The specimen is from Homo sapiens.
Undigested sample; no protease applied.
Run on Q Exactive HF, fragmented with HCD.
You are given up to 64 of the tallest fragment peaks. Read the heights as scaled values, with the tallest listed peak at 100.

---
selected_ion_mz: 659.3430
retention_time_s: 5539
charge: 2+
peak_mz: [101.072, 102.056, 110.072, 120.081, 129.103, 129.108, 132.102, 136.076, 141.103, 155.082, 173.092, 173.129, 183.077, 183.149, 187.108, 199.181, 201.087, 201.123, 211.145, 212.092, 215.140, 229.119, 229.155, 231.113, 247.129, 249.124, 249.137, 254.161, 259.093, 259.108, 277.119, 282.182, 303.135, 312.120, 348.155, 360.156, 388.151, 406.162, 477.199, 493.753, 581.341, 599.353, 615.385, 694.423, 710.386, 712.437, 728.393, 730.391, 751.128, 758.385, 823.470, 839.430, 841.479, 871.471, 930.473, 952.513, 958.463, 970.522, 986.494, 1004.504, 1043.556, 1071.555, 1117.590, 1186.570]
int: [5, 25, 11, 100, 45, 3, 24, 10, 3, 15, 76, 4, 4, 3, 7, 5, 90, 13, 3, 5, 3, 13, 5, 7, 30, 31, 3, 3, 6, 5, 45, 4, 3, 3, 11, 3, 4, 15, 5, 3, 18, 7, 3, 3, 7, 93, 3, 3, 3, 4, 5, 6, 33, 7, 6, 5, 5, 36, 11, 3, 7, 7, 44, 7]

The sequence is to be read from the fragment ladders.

Given a precursor m/z of 659.3430 and a charge of 2+, the neutral mass equals 1316.671 Da.

Beginning at water plus a proton (19.018), read the y ions from the C-terminus:
y1 132.102: +113.084 = L/I
y2 247.129: +115.027 = D
y ion 615.385: +368.256 = an unread stretch
y ion 712.437: +97.052 = P
y ion 841.479: +129.042 = E
y ion 970.522: +129.043 = E
y ion 1117.590: +147.068 = F
The last y ion falls 200.09 short of MH+, which corresponds to a gap that fits A + E (order open)

b-ion series, N-terminus onward, starting at 1.007 (a proton):
b2 201.087: +200.080 = a gap that fits A + E, or C + P (order open)
b3 348.155: +147.068 = F
b4 477.199: +129.044 = E
b ion 958.463: +481.264 = an unread stretch
b ion 1071.555: +113.092 = L/I
b ion 1186.570: +115.015 = D
End of the b ladder to MH+ - H2O: 113.10 = L/I

Joining the ladders at b 958.463 and y 615.385: 255.16 = a gap that fits R + V (order open)

The steps fix [gap 200.080]FEEP[gap 255.16]LDL, where a mass stands for residues that they leave open. Any L could be I.

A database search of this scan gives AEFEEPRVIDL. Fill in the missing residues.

The gap of 200.080 is AE, calculated 200.080.
The gap of 255.16 is RV, calculated 255.170.
The whole peptide comes to 1316.661 Da, against 1316.671 measured.

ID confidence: 0.99
Explained peaks: {"102.056": "immonium E", "120.081": "immonium F", "132.102": "y1", "173.092": "a2", "183.077": "b2-H2O", "201.087": "b2", "229.119": "y2-H2O", "247.129": "y2", "249.124": "internal-EF-CO", "254.161": "internal-PR", "259.093": "internal-EE", "259.108": "internal-EF-H2O", "277.119": "internal-EF", "348.155": "b3", "388.151": "internal-EFE-H2O", "406.162": "internal-EFE", "477.199": "b4", "581.341": "internal-PRVID", "615.385": "y5", "694.423": "y6-H2O", "712.437": "y6", "823.470": "y7-H2O", "841.479": "y7", "930.473": "a8", "952.513": "y8-H2O", "958.463": "b8", "970.522": "y8", "1043.556": "a9", "1071.555": "b9", "1117.590": "y9", "1186.570": "b10"}